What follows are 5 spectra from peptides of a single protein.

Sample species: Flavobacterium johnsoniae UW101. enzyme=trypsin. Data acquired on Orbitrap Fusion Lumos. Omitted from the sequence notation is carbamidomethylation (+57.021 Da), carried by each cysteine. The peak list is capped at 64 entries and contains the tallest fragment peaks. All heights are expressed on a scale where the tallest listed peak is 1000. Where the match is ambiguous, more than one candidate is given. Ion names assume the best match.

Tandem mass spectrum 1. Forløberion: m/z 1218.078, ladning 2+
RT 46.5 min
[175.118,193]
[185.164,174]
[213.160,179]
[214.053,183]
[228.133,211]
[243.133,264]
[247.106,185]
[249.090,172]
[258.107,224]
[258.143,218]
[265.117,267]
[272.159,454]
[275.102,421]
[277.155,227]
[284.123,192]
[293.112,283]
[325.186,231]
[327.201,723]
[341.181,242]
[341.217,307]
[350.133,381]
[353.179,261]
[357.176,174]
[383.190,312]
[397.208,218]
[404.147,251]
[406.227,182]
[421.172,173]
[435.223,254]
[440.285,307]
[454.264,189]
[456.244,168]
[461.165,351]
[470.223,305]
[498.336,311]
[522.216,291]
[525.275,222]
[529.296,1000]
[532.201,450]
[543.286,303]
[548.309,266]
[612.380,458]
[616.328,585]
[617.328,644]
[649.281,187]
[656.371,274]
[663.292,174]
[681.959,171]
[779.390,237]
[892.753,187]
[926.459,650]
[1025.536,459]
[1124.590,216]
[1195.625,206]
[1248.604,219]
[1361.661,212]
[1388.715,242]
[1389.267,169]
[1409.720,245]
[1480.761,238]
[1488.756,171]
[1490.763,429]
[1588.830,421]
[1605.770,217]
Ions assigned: int. EGA 258.11, a2 265.12, b2-H2O 275.10, int. PDA 284.12, b2 293.11, int. YEG 350.13, int. ADVA 357.18, int. PDAV 383.19, b3-H2O 404.15, int. YEGA 421.17, b4-H2O 461.17, y5 529.30, b5-H2O 532.20, y6 616.33, b6 663.29, y7 779.39, y8 926.46, y10 1124.59, y11 1195.63, y13 1409.72, y14 1480.76
Top hit: EYEGALEYADVAVVFYSPDAVK
ID confidence: 99%
Next best: nothing close

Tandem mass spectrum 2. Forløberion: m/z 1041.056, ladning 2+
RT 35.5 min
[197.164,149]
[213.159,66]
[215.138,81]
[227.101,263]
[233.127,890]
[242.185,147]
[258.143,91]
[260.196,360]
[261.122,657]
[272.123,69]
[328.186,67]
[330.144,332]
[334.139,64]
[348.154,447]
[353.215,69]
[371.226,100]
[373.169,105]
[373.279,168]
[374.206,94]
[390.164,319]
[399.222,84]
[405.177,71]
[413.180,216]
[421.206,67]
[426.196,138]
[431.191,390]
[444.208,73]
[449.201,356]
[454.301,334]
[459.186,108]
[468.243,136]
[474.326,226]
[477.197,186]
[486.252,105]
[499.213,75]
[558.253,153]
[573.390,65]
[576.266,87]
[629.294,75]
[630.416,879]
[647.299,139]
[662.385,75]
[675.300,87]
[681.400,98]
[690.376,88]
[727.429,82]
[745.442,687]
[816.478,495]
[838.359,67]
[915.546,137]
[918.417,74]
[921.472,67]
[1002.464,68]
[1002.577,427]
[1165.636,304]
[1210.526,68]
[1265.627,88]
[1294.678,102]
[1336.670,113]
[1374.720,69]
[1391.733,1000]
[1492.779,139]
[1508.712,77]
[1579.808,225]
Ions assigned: int. TL 215.14, int. PE 227.10, int. PY-CO 233.13, b2 242.19, int. SVA 258.14, y2 260.20, int. PY 261.12, int. DGV 272.12, int. PYS-H2O 330.14, int. PYS 348.15, int. GVTL 371.23, int. SVAD 373.17, y3 373.28, int. LPY 374.21, int. PEY 390.16, int. YSVA 421.21, int. PYST 449.20, y4 474.33, int. PEYS 477.20, y5 573.39, int. PEYSV 576.27, y6 630.42, int. PEYSVA 647.30, a6 662.39, b6 690.38, y7-H2O 727.43, y7 745.44, y8 816.48, y9 915.55, y10 1002.58, y11 1165.64, b11 1265.63, y12 1294.68, b12 1336.67, y13-NH3 1374.72, y13 1391.73, y14 1492.78, b14 1508.71, y15 1579.81
Top hit: KLPYSTPEYSVADGVTLLK
ID confidence: 99%
Next best: nothing close

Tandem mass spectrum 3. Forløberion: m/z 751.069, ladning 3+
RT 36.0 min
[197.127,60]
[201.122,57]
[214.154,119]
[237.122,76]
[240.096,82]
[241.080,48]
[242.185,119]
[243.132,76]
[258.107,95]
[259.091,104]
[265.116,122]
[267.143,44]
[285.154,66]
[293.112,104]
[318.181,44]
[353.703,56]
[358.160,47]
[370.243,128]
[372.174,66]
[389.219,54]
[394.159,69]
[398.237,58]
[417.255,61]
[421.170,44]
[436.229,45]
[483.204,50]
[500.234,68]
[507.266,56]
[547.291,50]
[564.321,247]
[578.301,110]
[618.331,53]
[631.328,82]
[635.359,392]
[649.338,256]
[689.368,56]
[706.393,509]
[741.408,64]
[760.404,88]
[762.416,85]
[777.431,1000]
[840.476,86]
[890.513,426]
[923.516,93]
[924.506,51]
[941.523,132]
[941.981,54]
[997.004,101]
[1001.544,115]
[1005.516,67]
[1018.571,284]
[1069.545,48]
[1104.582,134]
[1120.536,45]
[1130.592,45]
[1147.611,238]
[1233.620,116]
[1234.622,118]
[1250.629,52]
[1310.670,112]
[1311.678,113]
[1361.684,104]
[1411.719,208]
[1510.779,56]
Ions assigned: int. VT 201.12, int. TY-CO 237.12, int. EQ-H2O 240.10, int. EE-H2O 241.08, b2 242.19, int. LE 243.13, int. EQ 258.11, int. EE 259.09, int. TY 265.12, int. YE 293.11, y5 2+ 318.18, y6 2+ 353.70, int. EEV 358.16, b3 370.24, int. LEE 372.17, y7 2+ 389.22, int. TYE 394.16, y3 417.26, int. YEQ 421.17, int. QLEE 500.23, y4-NH3 547.29, y4 564.32, y5-NH3 618.33, y5 635.36, y6-NH3 689.37, y6 706.39, b6 741.41, y7-NH3 760.40, y7 777.43, b7 840.48, y8 890.51, b8-H2O 923.52, b8-NH3 924.51, b8 941.52, y17-NH3 2+ 997.00, y9-NH3 1001.54, y17 2+ 1005.52, y9 1018.57, y18 2+ 1069.55, b9 1104.58, y10-NH3 1130.59, y10 1147.61, b10 1233.62, b10 isotope 1234.62, y11 1310.67, y11 isotope 1311.68, b11 1361.68, y12 1411.72, y13 1510.78
Top hit: IKQLEEVTYEQIAAAFNRK
ID confidence: 99%
Next best: nothing close

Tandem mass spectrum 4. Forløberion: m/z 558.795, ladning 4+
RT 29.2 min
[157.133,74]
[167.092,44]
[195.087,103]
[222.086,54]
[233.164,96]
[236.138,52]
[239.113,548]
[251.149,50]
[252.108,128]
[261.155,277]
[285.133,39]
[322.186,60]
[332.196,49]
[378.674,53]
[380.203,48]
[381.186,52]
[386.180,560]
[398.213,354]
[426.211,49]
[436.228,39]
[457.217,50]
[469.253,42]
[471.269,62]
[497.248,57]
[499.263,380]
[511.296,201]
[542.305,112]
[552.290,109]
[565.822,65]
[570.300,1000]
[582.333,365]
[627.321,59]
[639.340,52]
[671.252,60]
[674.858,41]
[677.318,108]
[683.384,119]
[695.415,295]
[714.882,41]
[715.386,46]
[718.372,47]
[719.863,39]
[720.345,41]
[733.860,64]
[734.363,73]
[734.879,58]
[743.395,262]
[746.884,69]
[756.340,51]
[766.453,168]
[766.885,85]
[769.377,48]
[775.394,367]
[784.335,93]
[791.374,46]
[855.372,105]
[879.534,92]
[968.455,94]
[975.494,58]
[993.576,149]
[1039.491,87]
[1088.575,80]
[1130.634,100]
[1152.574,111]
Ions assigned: b2 239.11, int. LH 251.15, int. HN 252.11, y2 261.16, int. HF 285.13, int. ALH 322.19, int. FIA 332.20, y3-H2O 380.20, y3-NH3 381.19, b3 386.18, y3 398.21, int. HNLA 436.23, int. HFIA 469.25, a4 471.27, b4 499.26, y4 511.30, a5 542.31, b5-H2O 552.29, y10 2+ 565.82, b5 570.30, y5 582.33, y11 2+ 639.34, y12 2+ 674.86, b13 2+ 677.32, b6 683.38, y6 695.42, y14-CH4SO 2+ 714.88, y14-CH4SO 2+ isotope 715.39, y13 2+ 718.37, b14 2+ 733.86, b14 2+ isotope 734.36, y15-CH4SO 2+ 743.40, y14 2+ 746.88, y7 766.45, y15-NH3 2+ 766.89, b15 2+ 769.38, y15 2+ 775.39, y8 879.53, y9 993.58, y10 1130.63
Top hit: THFIAIGGSAM[Oxidation]HNLALALHNK
ID confidence: 99%
Next best: nothing close

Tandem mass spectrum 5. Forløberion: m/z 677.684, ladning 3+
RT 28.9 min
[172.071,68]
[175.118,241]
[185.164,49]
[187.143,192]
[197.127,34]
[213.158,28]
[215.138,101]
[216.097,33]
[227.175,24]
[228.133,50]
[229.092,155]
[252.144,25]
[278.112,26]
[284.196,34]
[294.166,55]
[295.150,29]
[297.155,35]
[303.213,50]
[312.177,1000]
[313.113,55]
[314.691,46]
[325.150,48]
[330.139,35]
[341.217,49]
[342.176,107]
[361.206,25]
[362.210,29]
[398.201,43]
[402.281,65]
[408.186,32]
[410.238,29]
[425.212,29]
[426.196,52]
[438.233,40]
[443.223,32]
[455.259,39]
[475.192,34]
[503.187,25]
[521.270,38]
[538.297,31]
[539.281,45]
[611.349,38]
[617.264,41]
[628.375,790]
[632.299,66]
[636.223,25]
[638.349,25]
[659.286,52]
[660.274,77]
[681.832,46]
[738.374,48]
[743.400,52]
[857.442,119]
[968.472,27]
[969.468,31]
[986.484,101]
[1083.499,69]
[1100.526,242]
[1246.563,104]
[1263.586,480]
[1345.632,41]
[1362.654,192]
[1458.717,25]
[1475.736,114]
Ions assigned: int. NG 172.07, y1 175.12, int. LV-CO 185.16, a2 187.14, b2-H2O 197.13, int. LV 213.16, b2 215.14, int. TN 216.10, int. IL 227.18, int. GGI 228.13, int. NGG 229.09, int. YN 278.11, int. GIL 284.20, y2 303.21, y5 2+ 314.69, int. TNGG 330.14, int. GGIL 341.22, int. NGGI 342.18, y3 402.28, b5-H2O 425.21, b5-NH3 426.20, b5 443.22, b6-H2O 538.30, b6-NH3 539.28, y5-NH3 611.35, y5 628.38, y10 2+ 632.30, y11 2+ 681.83, y12 2+ 738.37, y6 743.40, y7 857.44, y8-H2O 968.47, y8-NH3 969.47, y8 986.48, y9-NH3 1083.50, y9 1100.53, y10-NH3 1246.56, y10 1263.59, y11-NH3 1345.63, y11 1362.65, y12-NH3 1458.72, y12 1475.74
Top hit: ITNGGILVYNENDPEVKR
ID confidence: 99%
Next best: nothing close

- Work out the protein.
  Cytoplasmic peptidoglycan synthetase domain protein (Fjoh_0414, A5FMW6).

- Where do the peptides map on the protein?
  THFIAIGGSAMHNLALALHNK (3-23), ITNGGILVYNENDPEVKR (212-229), KLPYSTPEYSVADGVTLLK (240-258), EYEGALEYADVAVVFYSPDAVK (365-386), IKQLEEVTYEQIAAAFNRK (387-405).

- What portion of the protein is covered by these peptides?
  Coverage 22% (99/451 residues).